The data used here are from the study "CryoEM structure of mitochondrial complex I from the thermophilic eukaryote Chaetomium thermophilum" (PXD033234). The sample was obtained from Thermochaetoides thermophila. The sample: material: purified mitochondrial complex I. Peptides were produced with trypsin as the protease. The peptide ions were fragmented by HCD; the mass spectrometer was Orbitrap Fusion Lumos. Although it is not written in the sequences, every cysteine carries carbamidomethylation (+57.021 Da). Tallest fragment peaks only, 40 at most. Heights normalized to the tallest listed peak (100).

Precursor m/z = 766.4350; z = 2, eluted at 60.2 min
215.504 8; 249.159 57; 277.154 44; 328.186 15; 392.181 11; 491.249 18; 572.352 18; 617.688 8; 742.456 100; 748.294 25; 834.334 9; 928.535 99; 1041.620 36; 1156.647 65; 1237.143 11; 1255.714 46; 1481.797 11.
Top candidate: YLVDLWGLLNLGR (very strong)
Elemental formula: C73H114N18O18; Explained intensity: 86%; Protein: DUF1772 domain-containing protein (CTHT_0056090, G0SC64); Location: 157-169; Stretches of unproven order: Y1-L2, G7-L8, L9-R13
Peak identities: 742.456 -> y7 | 928.535 -> y8 | 1156.647 -> y10 | 249.159 -> a2 | 1255.714 -> y11 | 277.154 -> b2 | 1041.620 -> y9 | 491.249 -> b4 | 572.352 -> y5 | 328.186 -> int. LVD